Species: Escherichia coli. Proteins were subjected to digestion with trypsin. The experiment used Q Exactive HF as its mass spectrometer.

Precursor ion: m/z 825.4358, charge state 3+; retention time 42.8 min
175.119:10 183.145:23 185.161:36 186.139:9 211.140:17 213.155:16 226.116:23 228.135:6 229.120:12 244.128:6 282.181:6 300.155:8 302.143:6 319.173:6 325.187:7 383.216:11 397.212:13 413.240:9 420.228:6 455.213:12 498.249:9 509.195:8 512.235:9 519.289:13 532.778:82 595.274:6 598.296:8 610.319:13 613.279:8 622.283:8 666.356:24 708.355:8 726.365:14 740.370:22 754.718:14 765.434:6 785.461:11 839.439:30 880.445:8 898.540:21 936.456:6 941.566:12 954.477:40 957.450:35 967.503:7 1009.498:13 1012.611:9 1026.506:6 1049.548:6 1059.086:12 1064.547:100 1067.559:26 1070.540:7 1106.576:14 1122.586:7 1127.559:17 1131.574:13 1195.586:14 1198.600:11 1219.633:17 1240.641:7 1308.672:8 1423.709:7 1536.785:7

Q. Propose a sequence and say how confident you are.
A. IVPLADDTILDLMPQVEIDAHR, probability 0.99

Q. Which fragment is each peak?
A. [(175.119, "y1"), (383.216, "y3"), (740.370, "y6"), (839.439, "y7"), (967.503, "y8"), (1064.547, "y9"), (532.778, "y9^2+"), (1195.586, "y10"), (598.296, "y10^2+"), (1308.672, "y11"), (1423.709, "y12"), (1536.785, "y13"), (1026.506, "y18^2+"), (1131.574, "y20^2+"), (754.718, "y20^3+"), (282.181, "int(PLA)"), (300.155, "int(LAD)"), (325.187, "int(PQV)"), (512.235, "int(PLADD)"), (613.279, "int(PLADDT)")]